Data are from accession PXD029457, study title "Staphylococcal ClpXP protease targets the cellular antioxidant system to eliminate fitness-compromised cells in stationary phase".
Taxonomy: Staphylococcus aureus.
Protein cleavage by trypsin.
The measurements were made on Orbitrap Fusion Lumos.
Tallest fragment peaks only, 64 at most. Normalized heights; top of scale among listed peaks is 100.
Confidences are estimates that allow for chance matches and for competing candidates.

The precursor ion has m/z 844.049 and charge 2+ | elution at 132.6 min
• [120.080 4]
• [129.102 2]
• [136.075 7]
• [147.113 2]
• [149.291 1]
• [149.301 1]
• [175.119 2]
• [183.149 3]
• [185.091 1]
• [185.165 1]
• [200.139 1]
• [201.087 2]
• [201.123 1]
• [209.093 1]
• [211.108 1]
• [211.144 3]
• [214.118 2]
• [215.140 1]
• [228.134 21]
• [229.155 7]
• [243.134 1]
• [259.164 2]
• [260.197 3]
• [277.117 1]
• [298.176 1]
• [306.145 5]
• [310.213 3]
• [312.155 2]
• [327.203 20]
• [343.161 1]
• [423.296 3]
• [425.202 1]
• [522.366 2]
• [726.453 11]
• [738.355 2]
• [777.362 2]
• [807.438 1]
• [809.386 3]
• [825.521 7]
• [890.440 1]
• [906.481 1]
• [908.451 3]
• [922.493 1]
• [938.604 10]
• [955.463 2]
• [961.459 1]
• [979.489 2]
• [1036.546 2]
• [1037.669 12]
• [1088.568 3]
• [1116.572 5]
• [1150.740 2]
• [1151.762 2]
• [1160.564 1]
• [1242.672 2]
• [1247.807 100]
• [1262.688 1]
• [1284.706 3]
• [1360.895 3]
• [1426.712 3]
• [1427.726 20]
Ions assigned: y1 (175.12); y6 (726.45); y7 (825.52); y8 (938.60); y9 (1037.67); y11 (1247.81); y12 (1360.90); b2 (228.13); b3 (327.20); b2-NH3 (211.11); a2 (200.14); int(LP-CO) (183.15); int(LP) (211.14); int(NV) (214.12); int(VLP) (310.21); int(VLPI) (423.30); int(PIVLV) (522.37)
First choice: INVLPIVLVPLIVER
Match confidence: secure
Alternative assignments: none in contention
Mods: none
Elemental formula: C81H143N19O19
Peptide ends: one end was not made by the enzyme